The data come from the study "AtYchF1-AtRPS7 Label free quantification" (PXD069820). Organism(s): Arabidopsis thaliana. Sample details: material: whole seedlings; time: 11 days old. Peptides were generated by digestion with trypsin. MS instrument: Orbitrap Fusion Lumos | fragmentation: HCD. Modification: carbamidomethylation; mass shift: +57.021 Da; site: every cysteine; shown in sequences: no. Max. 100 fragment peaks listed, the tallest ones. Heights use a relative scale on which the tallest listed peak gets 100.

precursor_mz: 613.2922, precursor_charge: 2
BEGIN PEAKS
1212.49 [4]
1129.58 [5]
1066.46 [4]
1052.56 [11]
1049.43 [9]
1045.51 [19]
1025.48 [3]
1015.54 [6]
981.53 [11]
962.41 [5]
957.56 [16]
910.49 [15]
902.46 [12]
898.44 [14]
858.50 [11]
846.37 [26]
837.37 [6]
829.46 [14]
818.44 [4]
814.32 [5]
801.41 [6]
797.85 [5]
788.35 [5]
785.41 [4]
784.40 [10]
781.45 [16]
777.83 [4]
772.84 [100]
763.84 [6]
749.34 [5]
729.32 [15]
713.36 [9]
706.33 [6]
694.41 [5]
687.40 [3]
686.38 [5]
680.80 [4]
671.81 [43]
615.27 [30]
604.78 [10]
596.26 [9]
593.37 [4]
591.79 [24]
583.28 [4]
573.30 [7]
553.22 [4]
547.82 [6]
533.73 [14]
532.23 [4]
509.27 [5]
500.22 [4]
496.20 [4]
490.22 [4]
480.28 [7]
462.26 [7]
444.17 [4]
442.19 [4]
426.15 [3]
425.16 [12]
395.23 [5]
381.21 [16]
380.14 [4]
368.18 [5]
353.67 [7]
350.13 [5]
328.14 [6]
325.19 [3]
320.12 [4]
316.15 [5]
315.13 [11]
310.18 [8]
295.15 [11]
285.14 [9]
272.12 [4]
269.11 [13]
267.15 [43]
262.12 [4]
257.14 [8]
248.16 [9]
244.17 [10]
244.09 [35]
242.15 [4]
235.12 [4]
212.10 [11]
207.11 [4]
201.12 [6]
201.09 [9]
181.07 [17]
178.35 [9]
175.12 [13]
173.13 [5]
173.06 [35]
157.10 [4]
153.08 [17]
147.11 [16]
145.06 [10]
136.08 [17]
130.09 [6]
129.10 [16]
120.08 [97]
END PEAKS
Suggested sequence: (+43.01)-HFNAGFNFTK 90%
Calculated monoisotopic mass: 1224.5676 Da; Mass error: +1.8 ppm; Cleavages seen: 8 of 9; Order not shown by the fragments: G5-F6
Marked peaks: 120.08: imm. F, 129.10: y1-H2O, 130.09: y1-NH3, 147.11: y1, 153.08: a1, 181.07: b1, 248.16: y2, 328.14: b2, 395.23: y3, 425.16: b3-NH3, 442.19: b3, 496.20: b4-NH3, 509.27: y4, 553.22: b5-NH3, 604.78: precursor-NH3++, 713.36: y6, 784.40: y7, 814.32: b7-NH3, 898.44: y8, 1045.51: y9